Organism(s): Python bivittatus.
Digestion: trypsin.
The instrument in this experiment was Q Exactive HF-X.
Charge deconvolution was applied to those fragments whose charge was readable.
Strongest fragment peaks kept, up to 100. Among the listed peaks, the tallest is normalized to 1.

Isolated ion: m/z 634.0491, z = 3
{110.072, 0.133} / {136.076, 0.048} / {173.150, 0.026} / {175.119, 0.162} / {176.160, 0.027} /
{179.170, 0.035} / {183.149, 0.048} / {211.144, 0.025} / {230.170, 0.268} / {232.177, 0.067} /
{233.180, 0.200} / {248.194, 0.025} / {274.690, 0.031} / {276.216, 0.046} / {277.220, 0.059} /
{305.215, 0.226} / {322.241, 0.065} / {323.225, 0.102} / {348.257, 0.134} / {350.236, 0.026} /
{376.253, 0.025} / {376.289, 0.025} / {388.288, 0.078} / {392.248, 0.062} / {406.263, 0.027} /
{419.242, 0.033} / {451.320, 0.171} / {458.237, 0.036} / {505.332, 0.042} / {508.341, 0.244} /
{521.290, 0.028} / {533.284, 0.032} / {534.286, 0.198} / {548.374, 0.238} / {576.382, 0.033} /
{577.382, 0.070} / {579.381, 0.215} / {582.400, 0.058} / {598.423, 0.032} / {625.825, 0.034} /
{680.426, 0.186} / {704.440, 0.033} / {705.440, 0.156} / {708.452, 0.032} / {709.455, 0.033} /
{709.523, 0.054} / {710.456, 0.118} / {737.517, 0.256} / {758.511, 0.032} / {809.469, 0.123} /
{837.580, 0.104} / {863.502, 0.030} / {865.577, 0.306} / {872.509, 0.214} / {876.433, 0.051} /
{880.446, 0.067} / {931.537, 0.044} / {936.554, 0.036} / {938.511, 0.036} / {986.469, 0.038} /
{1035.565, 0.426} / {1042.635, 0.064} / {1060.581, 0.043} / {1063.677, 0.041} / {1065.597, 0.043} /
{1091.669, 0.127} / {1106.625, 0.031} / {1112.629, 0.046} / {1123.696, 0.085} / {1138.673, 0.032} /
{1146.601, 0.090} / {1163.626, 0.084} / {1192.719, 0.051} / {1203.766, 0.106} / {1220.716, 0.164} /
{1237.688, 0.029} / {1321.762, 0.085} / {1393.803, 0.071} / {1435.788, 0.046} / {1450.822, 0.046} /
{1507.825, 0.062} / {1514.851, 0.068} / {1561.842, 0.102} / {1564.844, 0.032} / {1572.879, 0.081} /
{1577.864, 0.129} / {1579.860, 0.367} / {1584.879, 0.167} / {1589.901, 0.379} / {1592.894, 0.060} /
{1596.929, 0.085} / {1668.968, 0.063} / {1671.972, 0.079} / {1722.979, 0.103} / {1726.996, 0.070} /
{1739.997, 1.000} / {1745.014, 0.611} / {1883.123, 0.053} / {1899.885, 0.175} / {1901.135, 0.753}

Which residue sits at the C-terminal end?
Lysine, i.e. K.

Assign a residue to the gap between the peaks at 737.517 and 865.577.
The two peaks differ by 128.060; this matches glutamine (Q), residue mass 128.059.

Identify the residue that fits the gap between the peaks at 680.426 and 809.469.
That is a gap of 129.043, so it matches glutamate (E) (residue mass 129.043).

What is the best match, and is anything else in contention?
[TMTpro]-K[TMTpro]QPEETAGK[TMTpro], probability 0.99

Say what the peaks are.
intact tag 305.215, y1 451.320, y2 508.341, y3 579.381, y4 680.426, a1 709.523, b1 737.517, y5 809.469, a2 837.580, b2 865.577, y6 938.511, y7 1035.565, a4 1063.677, b4 1091.669, y8-NH3 1146.601, y8 1163.626, a5 1192.719, b5 1220.716, b6 1321.762

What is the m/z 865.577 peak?
Ion b2 is the peak at m/z 865.577: the first 2 residues (KQ), charge 1+.

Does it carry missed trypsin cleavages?
Yes, 1; the enzyme did not cut after K1.

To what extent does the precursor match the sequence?
Calculated m/z 634.0488 implies an error of +0.4 ppm.

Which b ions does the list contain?
b1, b2, b4, b5 and b6.